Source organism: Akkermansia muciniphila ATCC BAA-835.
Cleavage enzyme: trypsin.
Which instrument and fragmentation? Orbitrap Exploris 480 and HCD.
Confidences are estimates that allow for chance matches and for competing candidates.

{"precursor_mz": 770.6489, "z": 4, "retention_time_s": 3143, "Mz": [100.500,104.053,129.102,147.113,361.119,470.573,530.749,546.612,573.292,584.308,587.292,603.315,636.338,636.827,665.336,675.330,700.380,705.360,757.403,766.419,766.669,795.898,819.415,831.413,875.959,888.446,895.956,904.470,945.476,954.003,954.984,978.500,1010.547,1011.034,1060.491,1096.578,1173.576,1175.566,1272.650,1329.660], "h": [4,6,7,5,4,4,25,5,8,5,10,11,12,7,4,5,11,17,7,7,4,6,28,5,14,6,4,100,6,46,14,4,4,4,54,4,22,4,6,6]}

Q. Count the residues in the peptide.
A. The peptide is 29 residues long.

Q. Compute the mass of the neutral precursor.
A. 3078.566 Da [(m/z − 1.00728) × 4].

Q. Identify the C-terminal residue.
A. That is lysine (K).

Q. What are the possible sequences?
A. MADRILGMGDIVGLVEHAAARIDEEQAAK
Reliability: 99%

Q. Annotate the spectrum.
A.
904.470 b17^2
1060.491 b10
954.003 y18^2
819.415 y15^2
530.749 b10^2
1173.576 b11
705.360 y13^2
875.959 y16^2
636.338 y18^3
603.315 b17^3
700.380 b6
587.292 b5
636.827 b12^2
129.102 y1-H2O
757.403 b7
104.053 imm(M)
888.446 b8
1272.650 b12
1329.660 b13
945.476 b9
546.612 y15^3
584.308 y16^3
675.330 y6
147.113 y1
665.336 b13^2
1096.578 y21^2
361.119 GMGD internal
1010.547 y19^2
895.956 b17-NH3^2
978.500 b28^3
470.573 y13^3

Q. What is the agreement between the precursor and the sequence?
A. Calculation gives m/z 770.6470, hence an error of +2.4 ppm.

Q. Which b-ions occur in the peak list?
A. b5, b6, b7, b8, b9, b10, b11, b12, b13, b17 and b28.

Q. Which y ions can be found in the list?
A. y1, y6, y13, y15, y16, y18, y19 and y21.